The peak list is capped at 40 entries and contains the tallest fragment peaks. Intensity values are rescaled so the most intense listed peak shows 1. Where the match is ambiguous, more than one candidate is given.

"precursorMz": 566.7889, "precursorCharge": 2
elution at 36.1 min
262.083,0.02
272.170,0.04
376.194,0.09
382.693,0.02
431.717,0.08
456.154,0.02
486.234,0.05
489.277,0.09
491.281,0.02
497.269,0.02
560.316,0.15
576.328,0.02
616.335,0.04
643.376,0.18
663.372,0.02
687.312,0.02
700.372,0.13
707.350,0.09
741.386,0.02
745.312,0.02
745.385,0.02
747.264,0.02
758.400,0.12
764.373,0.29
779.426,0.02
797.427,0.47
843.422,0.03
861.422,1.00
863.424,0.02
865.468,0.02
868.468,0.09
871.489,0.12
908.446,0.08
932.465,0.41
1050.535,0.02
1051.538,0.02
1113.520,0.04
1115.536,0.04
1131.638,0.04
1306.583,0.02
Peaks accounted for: y(4) (376.194); y(5) (489.277); y(6) (560.316); y(7) (707.350); y(8) (764.373); y(8)^2+ (382.693); y(9) (861.422); y(10) (932.465); y(8)-CH4SO (700.372); y(9)-CH4SO (797.427); y(9)-H2O (843.422); y(10)-CH4SO (868.468)
Assignment: SLAPGM(+15.99)ALGSGR
ID confidence: 0.99
Alternatives: none close
Theoretical neutral mass: 1131.5706 Da; Mass error: -6.5 ppm; Intensity explained: 71%; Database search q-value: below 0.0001; Observed mass: 1131.563 Da; Order taken from the database: S1-L2, G9-R12

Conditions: The specimen is from Homo sapiens. Conditions of this sample: material: esophageal biopsy. enzyme=trypsin. Acquisition instrument: timsTOF Pro 2.